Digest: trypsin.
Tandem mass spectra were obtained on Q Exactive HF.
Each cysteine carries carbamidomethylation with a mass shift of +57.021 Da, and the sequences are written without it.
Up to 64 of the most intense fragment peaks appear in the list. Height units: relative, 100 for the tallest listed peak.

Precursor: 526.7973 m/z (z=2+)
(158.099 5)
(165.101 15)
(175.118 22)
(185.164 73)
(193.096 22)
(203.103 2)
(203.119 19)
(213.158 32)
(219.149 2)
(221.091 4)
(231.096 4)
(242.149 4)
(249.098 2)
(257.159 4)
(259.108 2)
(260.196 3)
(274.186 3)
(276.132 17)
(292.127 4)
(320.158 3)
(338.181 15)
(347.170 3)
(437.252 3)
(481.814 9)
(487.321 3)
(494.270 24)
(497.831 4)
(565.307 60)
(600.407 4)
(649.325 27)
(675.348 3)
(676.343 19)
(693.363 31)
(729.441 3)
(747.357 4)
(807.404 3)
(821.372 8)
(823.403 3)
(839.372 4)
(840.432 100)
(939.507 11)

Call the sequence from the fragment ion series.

With m/z 526.7973 and charge 2+, the precursor has a neutral mass of 1051.580 Da.

y ladder from the C-terminus, baseline water + proton = 19.018:
y1 175.118: +156.100 = R
y2 274.186: +99.068 = V
y3 437.252: +163.066 = Y
y4 494.270: +57.018 = G
y5 565.307: +71.037 = A
y6 693.363: +128.056 = Q
y7 840.432: +147.069 = F
y8 939.507: +99.075 = V
Spacing between the final y ion and MH+: 113.08 = L/I

So the match is IVFQAGYVR, and its mass works out to 1051.581 Da. The masses do not tell L from I, so that choice is not read from the ladders.

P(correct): 0.99
Explained peaks:
840.43 → y7
185.16 → a2
565.31 → y5
213.16 → b2
693.36 → y6
494.27 → y4
193.10 → int. GY-CO
175.12 → y1
676.34 → y6-NH3
276.13 → int. FQ
939.51 → y8
292.13 → int. AGY
221.09 → int. GY
257.16 → y2-NH3
274.19 → y2
823.40 → y7-NH3
437.25 → y3
347.17 → int. FQA
320.16 → int. GYV